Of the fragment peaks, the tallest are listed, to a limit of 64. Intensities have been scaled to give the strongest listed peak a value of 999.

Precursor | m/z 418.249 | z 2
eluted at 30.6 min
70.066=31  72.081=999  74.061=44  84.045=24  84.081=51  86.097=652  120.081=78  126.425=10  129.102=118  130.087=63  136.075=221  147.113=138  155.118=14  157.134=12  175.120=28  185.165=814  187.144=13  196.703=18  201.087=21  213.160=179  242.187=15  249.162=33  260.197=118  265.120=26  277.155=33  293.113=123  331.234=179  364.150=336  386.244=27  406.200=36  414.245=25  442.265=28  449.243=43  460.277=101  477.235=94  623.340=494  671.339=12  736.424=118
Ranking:
1) VLYEALK (very strong)
Theoretical neutral mass: 834.4851 Da | Matched intensity: 93% | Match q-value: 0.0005 | From protein: Uncharacterized protein (SMACR_01089, A0A8S8ZFK4) | Location: 240-246 | Precursor neutral mass: 834.483 Da | Residues the ladder does not order: none
Fragment assignments:
ion	m/z
Imm-V	72.081
Imm-E-H2O	84.045
Imm-K-NH3	84.081
Imm-L/I	86.097
y1-H2O	129.102
y1-NH3	130.087
Imm-Y	136.075
y1	147.113
a2	185.165
int EA	201.087
b2	213.160
y2-H2O	242.187
int LY-CO	249.162
y2	260.197
int YE-CO	265.120
int LY	277.155
int YE	293.113
y3	331.234
int YEA	364.150
int LYE	406.200
y4-H2O	442.265
y4	460.277
int LYEA	477.235
y5	623.340
y6	736.424

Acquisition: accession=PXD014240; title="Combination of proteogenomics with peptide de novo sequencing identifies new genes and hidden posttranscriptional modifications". Origin (species): Sordaria macrospora. Sample conditions: strain: R19027 (wild type); genotype: wild type; genome: PRJNA391581; material: mycelium; time: 7 days; medium: BMM liquid medium; method: trypsin digestion, pH 8. Digestion: trypsin.